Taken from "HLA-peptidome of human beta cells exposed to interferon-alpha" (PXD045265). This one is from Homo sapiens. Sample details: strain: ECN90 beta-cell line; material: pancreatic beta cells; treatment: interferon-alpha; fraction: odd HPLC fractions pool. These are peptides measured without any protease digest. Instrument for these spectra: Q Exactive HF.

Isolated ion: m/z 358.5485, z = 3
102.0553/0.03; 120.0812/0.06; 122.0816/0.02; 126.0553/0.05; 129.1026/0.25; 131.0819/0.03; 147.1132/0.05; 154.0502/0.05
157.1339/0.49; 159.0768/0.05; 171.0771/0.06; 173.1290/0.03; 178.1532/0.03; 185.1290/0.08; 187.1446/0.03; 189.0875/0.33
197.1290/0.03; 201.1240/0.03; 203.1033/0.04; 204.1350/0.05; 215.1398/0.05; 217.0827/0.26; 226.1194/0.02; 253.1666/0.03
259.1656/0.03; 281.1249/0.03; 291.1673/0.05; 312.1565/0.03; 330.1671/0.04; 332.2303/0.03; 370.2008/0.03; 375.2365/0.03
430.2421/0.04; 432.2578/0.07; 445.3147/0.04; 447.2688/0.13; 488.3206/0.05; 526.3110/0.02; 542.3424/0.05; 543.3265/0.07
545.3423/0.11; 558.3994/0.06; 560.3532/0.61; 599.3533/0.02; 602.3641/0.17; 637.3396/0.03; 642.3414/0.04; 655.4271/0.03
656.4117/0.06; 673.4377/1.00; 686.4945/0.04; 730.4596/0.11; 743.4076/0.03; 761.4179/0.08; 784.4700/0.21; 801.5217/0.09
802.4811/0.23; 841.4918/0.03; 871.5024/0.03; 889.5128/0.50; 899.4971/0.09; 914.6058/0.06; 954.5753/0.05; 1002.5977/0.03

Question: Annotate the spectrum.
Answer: imm. E 102.0553, y1-H2O 129.1026, y1 147.1132, a2 157.1339, int. LS-CO 173.1290, b2 185.1290, int. SE-CO 189.0875, int. LS 201.1240, y2 204.1350, int. SE 217.0827, y3 291.1673, int. LSE-H2O 312.1565, int. LSE 330.1671, y4-NH3 430.2421, y4 447.2688, y5-H2O 542.3424, y5-NH3 543.3265, y5 560.3532, y6-H2O 655.4271, y6-NH3 656.4117, y6 673.4377, y7-H2O 784.4700, y7 802.4811, y8-H2O 871.5024, y8 889.5128, y9 1002.5977

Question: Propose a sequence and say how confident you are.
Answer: ALSEILRSGK - 99%

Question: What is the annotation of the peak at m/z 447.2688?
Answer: m/z 447.2688 corresponds to y4, i.e. the last 4 residues (RSGK), charge 1+.

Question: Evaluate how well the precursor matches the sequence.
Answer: The expected m/z is 358.5486, making the error -0.4 ppm.

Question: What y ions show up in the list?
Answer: y1, y2, y3, y4, y5, y6, y7, y8 and y9.